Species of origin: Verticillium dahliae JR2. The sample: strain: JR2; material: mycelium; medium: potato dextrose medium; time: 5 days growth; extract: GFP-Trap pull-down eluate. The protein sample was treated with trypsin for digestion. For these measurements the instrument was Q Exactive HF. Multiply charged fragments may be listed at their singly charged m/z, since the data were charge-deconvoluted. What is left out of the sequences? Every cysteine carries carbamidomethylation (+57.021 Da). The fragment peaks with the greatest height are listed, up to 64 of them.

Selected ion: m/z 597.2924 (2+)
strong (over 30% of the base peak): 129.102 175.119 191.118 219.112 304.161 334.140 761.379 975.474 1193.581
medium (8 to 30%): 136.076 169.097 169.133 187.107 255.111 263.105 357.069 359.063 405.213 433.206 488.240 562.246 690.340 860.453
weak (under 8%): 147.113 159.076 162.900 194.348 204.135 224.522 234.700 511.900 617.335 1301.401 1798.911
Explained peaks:
y1	175.119
y2	304.161
y4	562.246
y5	690.340
y7	860.453
y8	975.474
y8^2+	488.240
b2	219.112
b3	334.140
b4	433.206
b7	761.379
a2	191.118
a4	405.213
p	1193.581
Match: AFDVAKEEER (confidence 99%)
Theoretical neutral mass: 1192.5724 Da | Explained intensity: 73% | Bonds covered: 8 of 9 | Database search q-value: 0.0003 | Measured neutral mass: 1192.570 Da | Residues the ladder does not order: A1-F2